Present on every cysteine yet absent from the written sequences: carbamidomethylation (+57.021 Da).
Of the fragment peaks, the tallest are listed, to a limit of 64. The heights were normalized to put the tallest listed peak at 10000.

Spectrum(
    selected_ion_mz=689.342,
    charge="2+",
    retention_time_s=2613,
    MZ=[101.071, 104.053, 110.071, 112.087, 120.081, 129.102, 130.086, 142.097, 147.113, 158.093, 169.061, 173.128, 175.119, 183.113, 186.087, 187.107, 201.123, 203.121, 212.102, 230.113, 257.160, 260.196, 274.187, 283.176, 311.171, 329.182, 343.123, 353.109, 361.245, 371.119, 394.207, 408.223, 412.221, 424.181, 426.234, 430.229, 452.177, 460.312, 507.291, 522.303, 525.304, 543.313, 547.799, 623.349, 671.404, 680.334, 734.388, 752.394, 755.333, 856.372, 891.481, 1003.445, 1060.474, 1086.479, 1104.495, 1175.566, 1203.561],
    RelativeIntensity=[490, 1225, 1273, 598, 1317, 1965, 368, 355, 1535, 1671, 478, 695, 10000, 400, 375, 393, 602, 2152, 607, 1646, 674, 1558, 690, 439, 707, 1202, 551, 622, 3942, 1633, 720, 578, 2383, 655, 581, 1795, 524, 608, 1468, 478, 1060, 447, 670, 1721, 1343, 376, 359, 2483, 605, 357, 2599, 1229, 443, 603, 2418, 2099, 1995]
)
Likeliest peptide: (pyro)-QGDSVRETFTVR
Match confidence: confident
Modified residues: cyclisation to pyroglutamate on the N-terminus
Formula: C58H92N18O21
Explained intensity: 52%
Bond coverage: 9 of 11
Observed mass: 1376.669 Da
Residues the ladder does not order: Q1-G2, V5-R6
Ions assigned:
y1	175.119
y6	752.394
b10	1104.495
a11	1175.566
b11	1203.561
y5	623.349
y1-NH3	158.093
b4	371.119
imm F	120.081
b9	1003.445
int TV-CO	173.128
y2	274.187
y2-NH3	257.160
y9++	547.799
b4-H2O	353.109
b7	755.333
b10-H2O	1086.479
int TV	201.123
imm R-NH3	112.087
a4	343.123
b5-H2O	452.177
imm Q	101.071
y4	522.303
b2	169.061
int TV-H2O	183.113
int SV	187.107
prec-H2O++	680.334
y6-H2O	734.388
b8	856.372

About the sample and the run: The sample was prepared from Microbacterium sp. The sample: strain: HG3. Enzymatic digestion was performed using trypsin. Which instrument? Q Exactive HF.